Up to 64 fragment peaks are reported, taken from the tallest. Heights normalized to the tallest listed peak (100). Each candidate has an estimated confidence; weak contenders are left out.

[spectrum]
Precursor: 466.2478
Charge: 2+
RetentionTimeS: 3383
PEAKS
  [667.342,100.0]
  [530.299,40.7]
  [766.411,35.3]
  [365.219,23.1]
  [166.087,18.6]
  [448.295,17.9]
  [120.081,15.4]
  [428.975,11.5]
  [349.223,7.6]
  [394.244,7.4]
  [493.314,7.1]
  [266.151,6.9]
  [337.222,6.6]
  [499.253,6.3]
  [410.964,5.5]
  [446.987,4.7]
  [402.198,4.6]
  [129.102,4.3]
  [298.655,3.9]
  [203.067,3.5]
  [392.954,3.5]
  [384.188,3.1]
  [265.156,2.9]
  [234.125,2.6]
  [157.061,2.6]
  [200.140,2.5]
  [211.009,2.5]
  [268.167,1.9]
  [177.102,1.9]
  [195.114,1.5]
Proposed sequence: SDAKPPAVF (confidence 99%)
Molecular formula: C43H66N10O13 | Monoisotopic mass: 930.4811 Da | Bonds covered: 6 of 8 | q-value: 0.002 | Protein match: Chymase (CMA1, P23946) | Neutral mass: 930.481 Da | Specificity: one end was not made by the enzyme
Peak assignments:
120.081	F immonium
166.087	y1
195.114	internal PP
200.140	internal AK
203.067	b2
265.156	y2
266.151	internal PPA
268.167	internal PAV
298.655	b6^2
365.219	y7^2
384.188	b4-H2O
394.244	internal AKPP
402.198	b4
499.253	b5
530.299	y5
667.342	b7
766.411	b8

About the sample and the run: Species sampled: Homo sapiens. Experimental condition: clinical group: ovarian cancer metastasis; extract: ECM enrichment, urea solubilization, trypsin digest. Proteolysis: trypsin. Tandem mass spectra were obtained on Q Exactive.